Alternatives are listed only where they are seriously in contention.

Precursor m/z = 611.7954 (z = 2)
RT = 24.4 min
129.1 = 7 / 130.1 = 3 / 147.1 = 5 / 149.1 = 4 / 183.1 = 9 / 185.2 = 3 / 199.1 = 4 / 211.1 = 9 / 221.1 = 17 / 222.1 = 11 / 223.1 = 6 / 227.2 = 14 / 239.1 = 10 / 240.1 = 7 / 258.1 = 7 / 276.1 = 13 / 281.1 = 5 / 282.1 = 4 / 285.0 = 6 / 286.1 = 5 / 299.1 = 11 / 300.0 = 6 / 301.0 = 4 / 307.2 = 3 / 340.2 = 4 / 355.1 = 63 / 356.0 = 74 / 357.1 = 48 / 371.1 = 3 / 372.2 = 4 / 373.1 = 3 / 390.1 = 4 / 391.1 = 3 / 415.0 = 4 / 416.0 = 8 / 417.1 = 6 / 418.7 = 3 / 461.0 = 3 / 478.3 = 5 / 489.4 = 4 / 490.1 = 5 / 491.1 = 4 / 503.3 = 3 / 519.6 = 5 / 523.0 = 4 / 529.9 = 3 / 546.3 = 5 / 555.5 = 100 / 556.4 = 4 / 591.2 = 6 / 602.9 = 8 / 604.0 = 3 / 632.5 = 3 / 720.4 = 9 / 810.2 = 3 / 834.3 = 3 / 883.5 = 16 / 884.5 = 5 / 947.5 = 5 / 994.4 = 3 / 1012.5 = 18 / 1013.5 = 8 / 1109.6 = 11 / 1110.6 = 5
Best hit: LPEYELSDEK 0.99
PTMs: none
Intensity explained: 39%
Cleavages seen: 8 of 9
From protein: tRNA synthetase class I (M) (Ccel_0205, B8I512)
Protein positions: 283-292
Order not shown by the fragments: S7-D8
Assigned peaks:
129.1 = 7 (y1-H2O) / 130.1 = 3 (none) / 147.1 = 5 (y1) / 149.1 = 4 (none) / 183.1 = 9 (a2) / 185.2 = 3 (none) / 199.1 = 4 (none) / 211.1 = 9 (b2) / 221.1 = 17 (none) / 222.1 = 11 (none) / 223.1 = 6 (none) / 227.2 = 14 (none) / 239.1 = 10 (none) / 240.1 = 7 (none) / 258.1 = 7 (y2-H2O) / 276.1 = 13 (y2) / 281.1 = 5 (none) / 282.1 = 4 (none) / 285.0 = 6 (none) / 286.1 = 5 (none) / 299.1 = 11 (none) / 300.0 = 6 (none) / 301.0 = 4 (none) / 307.2 = 3 (none) / 340.2 = 4 (b3) / 355.1 = 63 (none) / 356.0 = 74 (none) / 357.1 = 48 (none) / 371.1 = 3 (none) / 372.2 = 4 (none) / 373.1 = 3 (none) / 390.1 = 4 (none) / 391.1 = 3 (none) / 415.0 = 4 (none) / 416.0 = 8 (none) / 417.1 = 6 (none) / 418.7 = 3 (none) / 461.0 = 3 (none) / 478.3 = 5 (y4) / 489.4 = 4 (none) / 490.1 = 5 (none) / 491.1 = 4 (none) / 503.3 = 3 (b4) / 519.6 = 5 (none) / 523.0 = 4 (none) / 529.9 = 3 (none) / 546.3 = 5 (none) / 555.5 = 100 (y9++) / 556.4 = 4 (none) / 591.2 = 6 (none) / 602.9 = 8 (precursor-H2O++) / 604.0 = 3 (none) / 632.5 = 3 (b5) / 720.4 = 9 (y6) / 810.2 = 3 (none) / 834.3 = 3 (none) / 883.5 = 16 (y7) / 884.5 = 5 (y7 13C) / 947.5 = 5 (b8) / 994.4 = 3 (y8-H2O) / 1012.5 = 18 (y8) / 1013.5 = 8 (y8 13C) / 1109.6 = 11 (y9) / 1110.6 = 5 (y9 13C)

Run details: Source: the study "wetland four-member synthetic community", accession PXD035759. Conditions of this sample: organism: Ruminiclostridium cellulolyticum + Desulfovibrio vulgaris + Methanospirillum hungatei + Methanosaeta concilii; strain: H10 + Hildenborough + JF-1 + GP6; material: cells (quad-culture cell pellet); medium: modified VM medium with 10 g/L cellulose. The digesting enzyme was trypsin. Acquired on LTQ Orbitrap Elite with HCD. Low-resolution MS/MS; allow 0.5 m/z on fragment masses.